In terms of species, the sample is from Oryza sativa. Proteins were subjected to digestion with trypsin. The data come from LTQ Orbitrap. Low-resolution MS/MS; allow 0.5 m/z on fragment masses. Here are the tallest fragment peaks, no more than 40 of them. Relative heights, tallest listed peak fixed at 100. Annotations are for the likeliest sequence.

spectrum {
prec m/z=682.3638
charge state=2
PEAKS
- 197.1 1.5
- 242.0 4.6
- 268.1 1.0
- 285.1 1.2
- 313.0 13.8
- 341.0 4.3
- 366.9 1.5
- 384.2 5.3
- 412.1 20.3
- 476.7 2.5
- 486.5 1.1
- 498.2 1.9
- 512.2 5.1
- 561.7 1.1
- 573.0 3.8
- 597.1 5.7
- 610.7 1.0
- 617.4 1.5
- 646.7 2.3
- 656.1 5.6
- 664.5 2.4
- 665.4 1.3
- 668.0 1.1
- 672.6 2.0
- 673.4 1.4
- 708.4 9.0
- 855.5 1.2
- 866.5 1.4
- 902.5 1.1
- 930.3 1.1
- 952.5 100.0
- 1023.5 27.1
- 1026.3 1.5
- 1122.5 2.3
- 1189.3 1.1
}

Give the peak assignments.
y5 (708.4), y7 +PF (952.5), y7++ (476.7), y8 +A (1023.5), y8++ (512.2), y9 +V (1122.5), y10++ +A (597.1), b3 +VAA (242.0), b4 +V (341.0), b5 +A (412.1), b7 +PF (656.1), b9 +PL (866.5), a4 (313.0), a5 (384.2)

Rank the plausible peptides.
VAAVAPFPLC[Carbamidomethyl]YR
ID confidence: very high

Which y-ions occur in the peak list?
y5, y7, y8, y9 and y10.

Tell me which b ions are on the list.
b3, b4, b5, b7 and b9.

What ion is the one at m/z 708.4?
Peak m/z 708.4 -> y5: the last 5 residues (PLCYR), charge 1+.